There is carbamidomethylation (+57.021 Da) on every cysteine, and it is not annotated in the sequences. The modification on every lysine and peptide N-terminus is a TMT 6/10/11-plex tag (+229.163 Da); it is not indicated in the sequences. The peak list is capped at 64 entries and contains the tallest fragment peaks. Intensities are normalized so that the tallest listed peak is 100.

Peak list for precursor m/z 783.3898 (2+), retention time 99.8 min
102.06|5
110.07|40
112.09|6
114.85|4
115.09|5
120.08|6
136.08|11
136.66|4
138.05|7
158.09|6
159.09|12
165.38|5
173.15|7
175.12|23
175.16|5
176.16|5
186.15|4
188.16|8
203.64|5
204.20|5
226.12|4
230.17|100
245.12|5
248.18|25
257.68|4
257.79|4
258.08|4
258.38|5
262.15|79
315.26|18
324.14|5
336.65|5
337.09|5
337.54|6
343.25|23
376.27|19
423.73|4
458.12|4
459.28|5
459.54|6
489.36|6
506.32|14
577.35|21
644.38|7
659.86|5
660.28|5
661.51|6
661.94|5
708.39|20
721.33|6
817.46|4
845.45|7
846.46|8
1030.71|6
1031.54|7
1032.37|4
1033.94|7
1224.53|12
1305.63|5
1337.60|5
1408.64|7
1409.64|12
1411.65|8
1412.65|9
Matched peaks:
m/z 175.12: y1 +R
m/z 262.15: y2 +S
m/z 721.33: y6
m/z 343.25: b1 +I
m/z 506.32: b2 +Y
m/z 577.35: b3 +A
m/z 708.39: b4 +M
m/z 845.45: b5 +H
m/z 1031.54: b6 +W
m/z 158.09: y1-NH3
m/z 245.12: y2-NH3
m/z 315.26: a1
m/z 817.46: a5
m/z 324.14: HW internal
m/z 110.07: H immonium
m/z 112.09: R-NH3 immonium
m/z 136.08: Y immonium
m/z 159.09: W immonium
m/z 230.17: intact tag
Matches: {"IYAMHWGTDSR": 0.99}
Modifications: only the fixed ones | Chemical formula: C67[13C]4H105N18[15N]O19S | Calculated mass: 1564.7659 Da | Error: -0.6 ppm | Bonds covered: 8 of 10 | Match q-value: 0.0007 | Measured neutral mass: 1564.765 Da

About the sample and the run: Source organism: Mus musculus. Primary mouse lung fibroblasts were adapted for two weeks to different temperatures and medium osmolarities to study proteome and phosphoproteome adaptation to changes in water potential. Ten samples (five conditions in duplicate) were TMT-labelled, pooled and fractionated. Experimental condition: material: primary lung fibroblasts; tmt channels: control, hypoosmotic, hyperosmotic, low temperature, high temperature (duplicates) mixed in one run. Protein digestion was performed with trypsin. Fragmentation: HCD; instrument: Q Exactive.